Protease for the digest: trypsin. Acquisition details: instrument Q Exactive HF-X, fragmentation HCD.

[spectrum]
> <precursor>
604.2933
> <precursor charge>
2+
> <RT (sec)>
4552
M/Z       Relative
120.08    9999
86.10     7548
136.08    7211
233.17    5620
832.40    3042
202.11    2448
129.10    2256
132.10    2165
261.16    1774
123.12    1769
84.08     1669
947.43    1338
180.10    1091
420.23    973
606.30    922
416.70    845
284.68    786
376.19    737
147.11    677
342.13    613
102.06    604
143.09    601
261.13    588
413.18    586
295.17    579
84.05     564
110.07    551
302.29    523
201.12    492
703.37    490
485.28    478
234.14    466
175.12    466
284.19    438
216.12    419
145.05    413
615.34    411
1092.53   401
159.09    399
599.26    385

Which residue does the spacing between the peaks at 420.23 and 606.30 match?
A gap of 186.07 fits tryptophan (W), residue mass 186.08.

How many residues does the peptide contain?
Residues: 9.

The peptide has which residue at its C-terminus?
Lysine, written K.

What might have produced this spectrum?
#1 FLDPEWWSK (0.99)

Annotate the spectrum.
120.08 -> F immonium | 86.10 -> L/I immonium | 233.17 -> a_2 | 832.40 -> y_6 | 129.10 -> y_1-H2O | 261.16 -> b_2 | 84.08 -> K-NH3 immonium | 947.43 -> y_7 | 420.23 -> y_3 | 606.30 -> y_4 | 416.70 -> y_6^2 | 376.19 -> b_3 | 147.11 -> y_1 | 342.13 -> int. DPE | 102.06 -> E immonium | 413.18 -> int. PEW | 84.05 -> E-H2O immonium | 234.14 -> y_2 | 159.09 -> W immonium | 599.26 -> int. PEWW

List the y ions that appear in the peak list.
y1, y2, y3, y4, y6 and y7.

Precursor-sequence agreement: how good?
We calculate m/z 604.2928, so the error is +0.9 ppm.